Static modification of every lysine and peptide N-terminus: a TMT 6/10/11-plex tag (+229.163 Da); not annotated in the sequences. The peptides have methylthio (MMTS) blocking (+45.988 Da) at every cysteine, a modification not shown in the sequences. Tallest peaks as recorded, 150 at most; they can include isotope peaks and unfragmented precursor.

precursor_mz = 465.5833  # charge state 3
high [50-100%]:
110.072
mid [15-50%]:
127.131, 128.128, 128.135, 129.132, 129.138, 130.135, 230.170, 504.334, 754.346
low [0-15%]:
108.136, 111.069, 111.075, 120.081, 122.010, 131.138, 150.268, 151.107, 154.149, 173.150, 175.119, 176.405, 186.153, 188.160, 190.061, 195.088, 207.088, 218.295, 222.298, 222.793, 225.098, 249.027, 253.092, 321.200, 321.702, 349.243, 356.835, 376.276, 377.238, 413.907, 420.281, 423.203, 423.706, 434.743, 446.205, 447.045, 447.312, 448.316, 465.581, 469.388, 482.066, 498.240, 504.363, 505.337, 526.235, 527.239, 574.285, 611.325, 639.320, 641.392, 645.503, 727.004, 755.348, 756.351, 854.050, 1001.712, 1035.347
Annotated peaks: 376.276 is y1, 447.312 is y2, 504.334 is y3, 641.392 is y4, 321.200 is y4 2+, 377.238 is b1, 526.235 is b2, 639.320 is b3, 754.346 is b4, 446.205 is b5 2+, 349.243 is a1, 498.240 is a2, 611.325 is a3, 465.581 is precursor 3+, 195.088 is internal HG, 225.098 is internal DH-CO, 253.092 is internal DH, 110.072 is immonium H, 120.081 is immonium F, 230.170 is intact tag, 127.131 is reporter ion, 128.128 is reporter ion, 128.135 is reporter ion, 129.132 is reporter ion, 129.138 is reporter ion, 130.135 is reporter ion, 131.138 is reporter ion, 111.075 is immonium H 13C, 321.702 is y4 2+ 13C, 448.316 is y2 13C, 505.337 is y3 13C, 527.239 is b2 13C, 755.348 is b4 13C, 756.351 is b4 13C2
Proposed peptides:
- FCLDHGAK (confidence 0.99)
PTMs: only the fixed ones; Molecular formula: C56[13C]8H101N13[15N]2O15S2; Monoisotopic mass: 1393.7252 Da; Precursor error: +2.0 ppm; Matched intensity: 92%; Bond coverage: 7 of 7; Measured neutral mass: 1393.728 Da; Order not shown by the fragments: none

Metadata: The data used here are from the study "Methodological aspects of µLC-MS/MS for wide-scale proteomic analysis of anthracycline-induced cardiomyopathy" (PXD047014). The specimen is from Oryctolagus cuniculus. Experimental condition: strain: New Zealand White; material: left ventricular myocardium; tmt channels: daunorubicin-treated and saline control, 3 animals each. For digestion, trypsin was used. Acquisition details: instrument Q Exactive, fragmentation HCD.